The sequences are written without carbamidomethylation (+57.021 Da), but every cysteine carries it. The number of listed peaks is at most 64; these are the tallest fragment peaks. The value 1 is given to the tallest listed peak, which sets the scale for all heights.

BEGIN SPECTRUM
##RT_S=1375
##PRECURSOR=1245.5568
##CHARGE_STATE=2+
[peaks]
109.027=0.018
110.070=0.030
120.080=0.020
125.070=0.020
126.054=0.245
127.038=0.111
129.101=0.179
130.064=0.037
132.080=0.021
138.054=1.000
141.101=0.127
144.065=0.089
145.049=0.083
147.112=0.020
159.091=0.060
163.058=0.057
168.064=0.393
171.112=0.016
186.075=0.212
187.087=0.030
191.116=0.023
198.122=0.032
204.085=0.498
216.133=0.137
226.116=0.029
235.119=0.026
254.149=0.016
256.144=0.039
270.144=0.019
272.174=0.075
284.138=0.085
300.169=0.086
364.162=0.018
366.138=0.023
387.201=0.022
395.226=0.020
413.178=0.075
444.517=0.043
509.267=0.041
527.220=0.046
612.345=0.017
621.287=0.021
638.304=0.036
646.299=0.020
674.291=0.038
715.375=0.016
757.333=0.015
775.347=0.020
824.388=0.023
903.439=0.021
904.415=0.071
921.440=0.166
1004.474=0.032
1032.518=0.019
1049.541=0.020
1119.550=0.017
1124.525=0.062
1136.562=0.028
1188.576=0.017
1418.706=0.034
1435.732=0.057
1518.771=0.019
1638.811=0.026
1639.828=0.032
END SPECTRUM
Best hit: LWSKPWEN(+1054.37)FTK, strong
PTMs: an N-glycan of composition HexNAc2Hex4 on N8 | Chemical formula: C110H164N18O47
Fragment assignments:
120.080: immonium F
129.101: y1-H2O
138.054: oxonium HexNAc fragment
144.065: oxonium HexNAc fragment
147.112: y1
159.091: immonium W
168.064: oxonium HexNAc-2H2O
186.075: oxonium HexNAc-H2O
198.122: internal-SK-H2O
204.085: oxonium HexNAc
216.133: internal-SK
256.144: internal-PW-CO
272.174: a2
284.138: internal-PW
300.169: b2
366.138: oxonium HexHexNAc
387.201: b3
395.226: y3
413.178: internal-PWE
509.267: y4
527.220: internal-PWEN
612.345: b5
621.287: y5-NH3
638.304: y5
674.291: internal-PWENF
824.388: y6
903.439: y7-H2O
904.415: y7-NH3
921.440: y7
1032.518: y8-NH3
1049.541: y8
1119.550: y9-NH3
1136.562: y9
1188.576: b9
1435.732: Y0
1638.811: Y1
1639.828: Y1 13C

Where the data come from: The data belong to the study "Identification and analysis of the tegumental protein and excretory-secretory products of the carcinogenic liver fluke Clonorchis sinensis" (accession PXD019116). Organisms in this study: Rattus norvegicus and Clonorchis sinensis. Proteolysis was carried out with trypsin. Instrument for these spectra: LTQ Orbitrap Elite.